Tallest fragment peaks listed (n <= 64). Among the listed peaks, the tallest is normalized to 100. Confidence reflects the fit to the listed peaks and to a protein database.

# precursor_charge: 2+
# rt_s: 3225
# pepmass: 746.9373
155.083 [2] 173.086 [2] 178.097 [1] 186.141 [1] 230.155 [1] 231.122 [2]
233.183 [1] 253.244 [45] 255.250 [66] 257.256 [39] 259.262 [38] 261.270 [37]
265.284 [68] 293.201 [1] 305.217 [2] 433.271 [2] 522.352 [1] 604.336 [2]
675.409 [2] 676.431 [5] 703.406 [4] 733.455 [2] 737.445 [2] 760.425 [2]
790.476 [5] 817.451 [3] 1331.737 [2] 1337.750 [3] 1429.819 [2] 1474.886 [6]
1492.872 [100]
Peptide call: [TMTpro]-AGGGGVGGPGAK[TMTpro] [0.90]
PTMs: a TMTpro tag on the N-terminus and a TMTpro tag on K12
Formula: C52[13C]14H111N15[15N]4O19
Monoisotopic mass: 1491.8655 Da
Precursor error: -3.6 ppm
Share of listed intensity explained: 29%
Protein match: Plasminogen activator inhibitor 1 RNA-binding protein isoform X2 (Serbp1, A0A8C2MCV4)
Species: Cricetulus griseus
Neutral mass: 1491.860 Da
Termini: one end was not made by the enzyme
Ion assignments: 1492.872 p | 790.476 y6 | 676.431 y4 | 703.406 b6 | 817.451 b8 | 733.455 y5 | 760.425 b7 | 305.217 whole tag | 604.336 b5 | 675.409 a6 | 433.271 b2 | 522.352 y2

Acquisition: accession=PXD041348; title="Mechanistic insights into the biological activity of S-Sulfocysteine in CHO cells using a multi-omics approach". Sample organism: Cricetulus griseus. Experimental condition: run type: fraction series; strain: CHO-K1 GS; material: cells; extract: tryptic peptides, high pH reversed-phase fraction; fraction: fraction 3. Digestion of the proteins employed trypsin. Source instrument: timsTOF Pro.